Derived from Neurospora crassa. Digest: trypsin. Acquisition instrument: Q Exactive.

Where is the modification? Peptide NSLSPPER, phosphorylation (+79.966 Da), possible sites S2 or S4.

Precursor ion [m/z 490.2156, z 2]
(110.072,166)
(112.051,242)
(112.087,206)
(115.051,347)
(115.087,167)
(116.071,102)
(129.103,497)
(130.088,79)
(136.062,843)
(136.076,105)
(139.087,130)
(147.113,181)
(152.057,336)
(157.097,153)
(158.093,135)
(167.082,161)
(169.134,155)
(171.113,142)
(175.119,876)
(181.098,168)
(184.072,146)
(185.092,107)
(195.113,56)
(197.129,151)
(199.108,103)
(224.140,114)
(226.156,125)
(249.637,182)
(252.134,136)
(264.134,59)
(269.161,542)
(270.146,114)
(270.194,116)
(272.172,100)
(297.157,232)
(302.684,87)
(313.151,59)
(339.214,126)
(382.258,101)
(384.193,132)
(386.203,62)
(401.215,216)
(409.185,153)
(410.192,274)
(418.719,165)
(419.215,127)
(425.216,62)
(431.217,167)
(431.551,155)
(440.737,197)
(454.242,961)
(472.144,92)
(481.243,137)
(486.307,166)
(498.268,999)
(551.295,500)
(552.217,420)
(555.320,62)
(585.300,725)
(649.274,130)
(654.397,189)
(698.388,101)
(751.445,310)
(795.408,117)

So it is S2: NS(+79.97)LSPPER. When tested against y5 at 585.300 and y6 at 698.388, the placement at S2 holds and the placement at S4 does not.

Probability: 99%
Interpreted peaks: Imm-R-NH3 112.087; y1-NH3 158.093; y1 175.119; b2-H3PO4 184.072; y4(2+) 249.637; b3-H3PO4 297.157; y3 401.215; b5-H3PO4 481.243; y4 498.268; y5 585.300; y6 698.388